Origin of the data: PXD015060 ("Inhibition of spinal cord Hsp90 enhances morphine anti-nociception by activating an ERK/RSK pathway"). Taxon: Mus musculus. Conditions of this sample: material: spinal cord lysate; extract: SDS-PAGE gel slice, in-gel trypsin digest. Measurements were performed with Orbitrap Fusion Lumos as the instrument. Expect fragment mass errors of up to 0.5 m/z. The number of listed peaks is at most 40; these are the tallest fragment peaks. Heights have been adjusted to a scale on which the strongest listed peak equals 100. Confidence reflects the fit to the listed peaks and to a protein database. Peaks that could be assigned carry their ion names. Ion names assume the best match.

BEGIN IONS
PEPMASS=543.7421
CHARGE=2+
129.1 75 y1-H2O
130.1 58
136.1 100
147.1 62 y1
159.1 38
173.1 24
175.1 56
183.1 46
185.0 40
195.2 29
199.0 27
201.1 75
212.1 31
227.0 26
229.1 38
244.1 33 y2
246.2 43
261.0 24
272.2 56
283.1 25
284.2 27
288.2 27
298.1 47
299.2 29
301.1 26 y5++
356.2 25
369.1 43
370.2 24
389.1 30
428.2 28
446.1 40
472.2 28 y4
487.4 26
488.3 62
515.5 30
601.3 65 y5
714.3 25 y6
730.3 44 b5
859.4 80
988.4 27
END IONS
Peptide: EY[Phospho]LEDLPK
Reliability: good
Other candidates: Y[Phospho]ELEDLPK, speculative
Chemical formula: C46H72N9O19P
Mass error: +1.3 ppm
Stretches of unproven order: E1-Y2